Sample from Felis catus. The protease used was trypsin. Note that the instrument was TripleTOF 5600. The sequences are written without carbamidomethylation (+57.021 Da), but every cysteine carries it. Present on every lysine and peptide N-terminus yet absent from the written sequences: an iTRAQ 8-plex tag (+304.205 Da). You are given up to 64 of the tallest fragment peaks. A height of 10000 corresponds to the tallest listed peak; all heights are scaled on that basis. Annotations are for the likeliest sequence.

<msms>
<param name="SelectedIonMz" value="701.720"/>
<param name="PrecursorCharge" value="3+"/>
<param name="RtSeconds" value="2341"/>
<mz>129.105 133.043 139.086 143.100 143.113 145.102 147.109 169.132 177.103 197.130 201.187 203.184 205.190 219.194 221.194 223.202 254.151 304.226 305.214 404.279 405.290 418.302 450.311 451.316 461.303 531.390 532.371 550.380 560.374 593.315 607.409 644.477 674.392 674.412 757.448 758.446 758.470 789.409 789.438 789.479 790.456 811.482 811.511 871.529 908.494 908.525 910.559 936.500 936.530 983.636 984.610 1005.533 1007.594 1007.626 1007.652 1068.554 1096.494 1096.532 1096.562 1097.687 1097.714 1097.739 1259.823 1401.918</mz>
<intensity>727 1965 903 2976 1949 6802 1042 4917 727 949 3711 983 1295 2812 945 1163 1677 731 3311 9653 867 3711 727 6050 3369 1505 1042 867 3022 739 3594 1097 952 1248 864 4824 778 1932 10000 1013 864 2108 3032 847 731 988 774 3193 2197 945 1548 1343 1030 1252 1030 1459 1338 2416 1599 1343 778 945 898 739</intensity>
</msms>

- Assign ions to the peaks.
  - 133.043: imm(C(cam))
- 254.151: internal PVG
- 305.214: cleaved tag
- 404.279: b1
- 451.316: y1
- 461.303: b2
- 532.371: a3
- 550.380: y2
- 560.374: b3
- 607.409: y3
- 674.412: b4
- 789.438: b5
- 811.511: y5
- 910.559: y6
- 936.500: b6
- 1007.626: y7
- 1096.532: b7

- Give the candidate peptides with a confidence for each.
  VGVNDFCPVGFGVK (confident)